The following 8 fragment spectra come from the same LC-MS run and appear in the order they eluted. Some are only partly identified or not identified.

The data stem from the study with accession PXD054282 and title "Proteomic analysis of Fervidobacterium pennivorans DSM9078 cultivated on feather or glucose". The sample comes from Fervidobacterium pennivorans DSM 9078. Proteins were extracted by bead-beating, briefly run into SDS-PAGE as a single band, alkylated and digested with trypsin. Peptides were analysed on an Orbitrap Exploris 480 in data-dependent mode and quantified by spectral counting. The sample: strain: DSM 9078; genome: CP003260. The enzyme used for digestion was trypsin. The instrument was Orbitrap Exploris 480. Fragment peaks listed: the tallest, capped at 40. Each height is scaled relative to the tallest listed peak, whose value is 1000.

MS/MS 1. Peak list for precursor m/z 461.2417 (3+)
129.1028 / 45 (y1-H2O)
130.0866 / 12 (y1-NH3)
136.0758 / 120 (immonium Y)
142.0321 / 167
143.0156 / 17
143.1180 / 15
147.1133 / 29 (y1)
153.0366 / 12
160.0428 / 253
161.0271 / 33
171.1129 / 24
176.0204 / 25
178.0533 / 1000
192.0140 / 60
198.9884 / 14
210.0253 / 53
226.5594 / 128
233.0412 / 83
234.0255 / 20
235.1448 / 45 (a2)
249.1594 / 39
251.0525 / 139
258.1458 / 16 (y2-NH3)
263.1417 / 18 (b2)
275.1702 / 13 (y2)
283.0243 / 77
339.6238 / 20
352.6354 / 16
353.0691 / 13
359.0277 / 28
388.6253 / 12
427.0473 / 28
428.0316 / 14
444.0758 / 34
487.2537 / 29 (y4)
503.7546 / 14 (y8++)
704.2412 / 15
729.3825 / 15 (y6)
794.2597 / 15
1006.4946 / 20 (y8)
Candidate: VYINYNKPDQK
Match confidence: 90%
Not ruled out: none in contention
Share of listed intensity explained: 14%
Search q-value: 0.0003
Order not shown by the fragments: V1-Y2, N4-Y5, N6-K7, P8-D9

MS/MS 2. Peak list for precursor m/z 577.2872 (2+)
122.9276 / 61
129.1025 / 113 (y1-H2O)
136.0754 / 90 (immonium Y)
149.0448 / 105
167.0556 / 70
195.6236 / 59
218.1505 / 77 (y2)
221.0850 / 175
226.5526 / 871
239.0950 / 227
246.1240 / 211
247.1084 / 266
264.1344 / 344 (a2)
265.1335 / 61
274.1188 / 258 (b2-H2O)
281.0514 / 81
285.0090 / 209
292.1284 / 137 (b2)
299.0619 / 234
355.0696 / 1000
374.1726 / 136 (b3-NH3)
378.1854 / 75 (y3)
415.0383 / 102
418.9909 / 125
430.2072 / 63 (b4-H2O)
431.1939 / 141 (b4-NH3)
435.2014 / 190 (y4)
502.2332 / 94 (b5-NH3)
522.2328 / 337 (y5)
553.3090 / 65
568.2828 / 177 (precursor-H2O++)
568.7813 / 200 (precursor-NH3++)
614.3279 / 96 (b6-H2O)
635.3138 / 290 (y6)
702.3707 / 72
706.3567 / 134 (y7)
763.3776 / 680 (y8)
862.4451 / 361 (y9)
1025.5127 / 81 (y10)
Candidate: QYVGALSGC[+57.0215]AK
Match confidence: 99%
Not ruled out: none in contention
Share of listed intensity explained: 50%
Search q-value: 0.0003
Order not shown by the fragments: A10-K11

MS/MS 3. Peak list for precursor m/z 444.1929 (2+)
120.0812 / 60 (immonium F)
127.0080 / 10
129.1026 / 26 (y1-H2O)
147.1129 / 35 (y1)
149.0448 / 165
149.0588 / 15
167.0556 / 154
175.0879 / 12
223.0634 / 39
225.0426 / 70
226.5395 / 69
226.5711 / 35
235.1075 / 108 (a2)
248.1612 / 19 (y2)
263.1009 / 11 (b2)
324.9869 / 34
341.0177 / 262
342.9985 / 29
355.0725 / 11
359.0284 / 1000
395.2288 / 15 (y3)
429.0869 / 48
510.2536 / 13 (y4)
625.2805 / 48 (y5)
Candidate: DFDDFTK
Match confidence: 90%
Not ruled out: none in contention
Share of listed intensity explained: 15%
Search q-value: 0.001
Order not shown by the fragments: D1-F2

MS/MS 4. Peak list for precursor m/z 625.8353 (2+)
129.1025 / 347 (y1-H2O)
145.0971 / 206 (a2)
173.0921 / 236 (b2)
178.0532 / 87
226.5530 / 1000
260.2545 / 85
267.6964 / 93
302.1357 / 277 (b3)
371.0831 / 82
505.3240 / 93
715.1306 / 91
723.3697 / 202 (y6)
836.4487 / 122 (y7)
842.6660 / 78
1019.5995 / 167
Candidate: TAEILGLDYQK
Match confidence: 90%
Not ruled out: none in contention
Share of listed intensity explained: 44%
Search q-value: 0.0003
Order not shown by the fragments: T1-A2, G6-K11

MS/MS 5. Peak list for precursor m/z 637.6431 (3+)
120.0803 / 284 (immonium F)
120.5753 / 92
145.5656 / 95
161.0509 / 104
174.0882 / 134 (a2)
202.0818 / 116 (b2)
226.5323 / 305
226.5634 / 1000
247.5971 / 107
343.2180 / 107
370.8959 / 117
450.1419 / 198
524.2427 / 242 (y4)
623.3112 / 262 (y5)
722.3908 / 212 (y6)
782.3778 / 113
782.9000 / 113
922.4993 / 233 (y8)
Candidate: NSFGFGGHNASLVVGRYE
Match confidence: 90%
Not ruled out: none in contention
Share of listed intensity explained: 39%
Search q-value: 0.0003
Order not shown by the fragments: N1-S2, F3-A10, S11-L12, G15-E18

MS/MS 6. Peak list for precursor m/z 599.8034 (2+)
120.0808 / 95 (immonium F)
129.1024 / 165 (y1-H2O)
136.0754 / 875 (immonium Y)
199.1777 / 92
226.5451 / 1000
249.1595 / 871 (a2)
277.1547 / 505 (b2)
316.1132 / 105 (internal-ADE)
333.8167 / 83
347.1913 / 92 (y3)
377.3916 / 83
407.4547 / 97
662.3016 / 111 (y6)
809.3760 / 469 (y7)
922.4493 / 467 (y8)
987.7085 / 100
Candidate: YLIFADEAEK
Match confidence: 90%
Not ruled out: none in contention
Share of listed intensity explained: 72%
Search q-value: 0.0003
Order not shown by the fragments: Y1-L2, A5-E7, A8-K10

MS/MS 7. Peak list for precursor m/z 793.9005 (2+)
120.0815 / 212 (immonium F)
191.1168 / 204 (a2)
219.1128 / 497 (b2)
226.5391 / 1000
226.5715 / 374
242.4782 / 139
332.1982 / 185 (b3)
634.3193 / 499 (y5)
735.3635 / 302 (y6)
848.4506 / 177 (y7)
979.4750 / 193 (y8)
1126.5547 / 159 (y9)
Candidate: AFIEFMLTPDFQK
Match confidence: 99%
Not ruled out: none in contention
Share of listed intensity explained: 62%
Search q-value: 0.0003
Order not shown by the fragments: A1-F2, P9-K13

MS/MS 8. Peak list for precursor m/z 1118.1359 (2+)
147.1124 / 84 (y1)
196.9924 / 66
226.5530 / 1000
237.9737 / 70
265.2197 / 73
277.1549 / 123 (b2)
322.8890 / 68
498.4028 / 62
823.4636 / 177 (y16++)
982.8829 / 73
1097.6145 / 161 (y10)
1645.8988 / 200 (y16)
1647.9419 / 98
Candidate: YLLLSPGPTPVPQEILLEGAK
Match confidence: 60%
Not ruled out: none in contention